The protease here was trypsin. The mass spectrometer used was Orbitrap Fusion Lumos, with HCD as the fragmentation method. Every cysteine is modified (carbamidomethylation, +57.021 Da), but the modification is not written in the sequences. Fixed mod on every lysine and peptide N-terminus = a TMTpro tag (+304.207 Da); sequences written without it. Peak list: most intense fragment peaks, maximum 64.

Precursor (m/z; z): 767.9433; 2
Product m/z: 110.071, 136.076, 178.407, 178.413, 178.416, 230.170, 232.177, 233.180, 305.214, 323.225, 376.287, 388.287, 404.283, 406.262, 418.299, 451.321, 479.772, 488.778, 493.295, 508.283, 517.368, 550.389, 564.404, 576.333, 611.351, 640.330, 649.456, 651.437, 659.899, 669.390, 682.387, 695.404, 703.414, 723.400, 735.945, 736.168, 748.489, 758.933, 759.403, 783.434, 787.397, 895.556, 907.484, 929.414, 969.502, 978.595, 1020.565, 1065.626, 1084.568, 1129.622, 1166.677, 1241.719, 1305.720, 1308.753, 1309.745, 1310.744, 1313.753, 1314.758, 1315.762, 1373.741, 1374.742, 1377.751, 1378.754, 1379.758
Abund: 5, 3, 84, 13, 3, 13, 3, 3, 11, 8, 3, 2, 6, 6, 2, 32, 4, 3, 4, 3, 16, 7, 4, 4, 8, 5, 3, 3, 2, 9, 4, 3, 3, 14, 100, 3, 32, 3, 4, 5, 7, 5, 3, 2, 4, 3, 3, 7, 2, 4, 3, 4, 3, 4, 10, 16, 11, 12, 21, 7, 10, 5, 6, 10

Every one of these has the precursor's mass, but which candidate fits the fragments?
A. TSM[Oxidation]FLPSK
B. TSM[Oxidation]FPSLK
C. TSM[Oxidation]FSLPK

TSM[Oxidation]FPSLK, candidate B. How many b and y ions does each candidate match? 9 for A, 11 for B and 9 for C.

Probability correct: 99%
Fragment assignments: cleaved tag (305.214), b1 (406.262), y1 (451.321), b2 (493.295), y2 (564.404), b3-CH4SO (576.333), b3 (640.330), y3 (651.437), b4-CH4SO (723.400), precursor-CH4SO++ (735.945), y4 (748.489), precursor-H2O++ (758.933), a4 (759.403), b4 (787.397), y5 (895.556), b6-CH4SO (907.484), y6-CH4SO (978.595), b7-CH4SO (1020.565), y7-CH4SO (1065.626), b7 (1084.568), y7 (1129.622)